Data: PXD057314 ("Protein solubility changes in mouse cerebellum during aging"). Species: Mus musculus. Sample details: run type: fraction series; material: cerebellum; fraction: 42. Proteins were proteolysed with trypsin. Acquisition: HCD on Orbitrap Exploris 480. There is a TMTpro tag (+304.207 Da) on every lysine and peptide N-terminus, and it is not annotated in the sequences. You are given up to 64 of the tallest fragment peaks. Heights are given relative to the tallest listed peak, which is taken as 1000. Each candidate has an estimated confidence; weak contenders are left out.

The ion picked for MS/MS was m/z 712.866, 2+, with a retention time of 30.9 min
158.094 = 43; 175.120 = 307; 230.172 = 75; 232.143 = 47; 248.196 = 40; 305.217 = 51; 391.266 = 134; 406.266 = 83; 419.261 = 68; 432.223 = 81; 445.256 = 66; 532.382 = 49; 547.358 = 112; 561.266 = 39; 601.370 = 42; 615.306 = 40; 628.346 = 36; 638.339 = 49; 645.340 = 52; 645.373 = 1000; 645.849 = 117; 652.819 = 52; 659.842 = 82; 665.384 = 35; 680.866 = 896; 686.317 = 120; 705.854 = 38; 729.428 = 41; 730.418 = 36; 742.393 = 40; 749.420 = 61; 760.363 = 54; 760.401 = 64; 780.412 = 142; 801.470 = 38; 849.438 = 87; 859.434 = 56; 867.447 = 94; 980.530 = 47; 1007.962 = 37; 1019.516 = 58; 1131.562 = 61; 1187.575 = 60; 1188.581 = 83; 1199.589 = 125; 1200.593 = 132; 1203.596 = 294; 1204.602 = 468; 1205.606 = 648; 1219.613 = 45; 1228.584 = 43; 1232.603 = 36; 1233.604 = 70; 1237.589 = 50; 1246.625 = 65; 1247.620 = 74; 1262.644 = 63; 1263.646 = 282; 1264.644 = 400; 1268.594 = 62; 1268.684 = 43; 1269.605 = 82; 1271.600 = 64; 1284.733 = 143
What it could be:
* NM(+15.99)VQAEQER | 0.90
Mods: oxidation on M2
Bond coverage: 6 of 8
Observed mass: 1423.717 Da
Stretches of unproven order: Q4-A5, Q7-E8
Labelled peaks: {"158.094": "y1-NH3", "175.120": "y1", "305.217": "intact tag", "391.266": "a1", "419.261": "b1", "432.223": "y3", "561.266": "y4", "601.370": "b3-CH4SO", "680.866": "p-CH4SO²⁺", "729.428": "b4-CH4SO", "760.363": "y6", "859.434": "y7", "1232.603": "b8-H2O"}